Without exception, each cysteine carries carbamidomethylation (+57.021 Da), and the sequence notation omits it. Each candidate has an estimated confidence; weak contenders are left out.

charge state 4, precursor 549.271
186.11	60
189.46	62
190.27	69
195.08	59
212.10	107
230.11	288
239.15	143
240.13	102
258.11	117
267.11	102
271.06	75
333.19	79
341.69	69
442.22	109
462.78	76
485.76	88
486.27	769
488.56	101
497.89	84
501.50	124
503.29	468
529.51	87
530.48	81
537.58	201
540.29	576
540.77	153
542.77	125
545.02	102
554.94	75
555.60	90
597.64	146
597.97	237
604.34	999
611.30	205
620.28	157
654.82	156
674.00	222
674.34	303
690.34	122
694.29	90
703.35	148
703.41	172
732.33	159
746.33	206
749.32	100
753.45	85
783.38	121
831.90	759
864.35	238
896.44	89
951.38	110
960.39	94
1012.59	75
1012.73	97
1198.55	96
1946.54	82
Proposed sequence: SSTQKPWASHDEHVTGGTLR [0.99]
PTMs: none
Calculated monoisotopic mass: 2193.0563 Da
Cleavages seen: 11 of 19
Protein match: Putative mitochondrial outer membrane beta-barrel protein (CTHT_0046540, G0S9N6)
Residues: 207-226
Neutral mass: 2193.055 Da
Peak annotations:
y6	604.34
y5-17	486.27
y15^2	831.90
y5	503.29
y18^3 iso1	674.34
int(TQ)	230.11
y16^3 iso1	597.97
y18^3	674.00
b13^2	746.33
y11^2	611.30
y7	703.41
y12^2	654.82
y16^3	597.64
y10^2	542.77
y13^2	690.34
y14^2	783.38
b3-18	258.11
int(TQ-18)	212.10
precursor-17^4	545.02
int(EH)	267.11
int(PWASHD)	694.29
b13^3	497.89
y15^3	554.94

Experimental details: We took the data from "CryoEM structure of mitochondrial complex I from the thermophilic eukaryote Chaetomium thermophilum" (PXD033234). Source organism: Thermochaetoides thermophila. The sample: material: purified mitochondrial complex I. The protease here was trypsin. MS/MS on Orbitrap Fusion Lumos, fragmentation by HCD.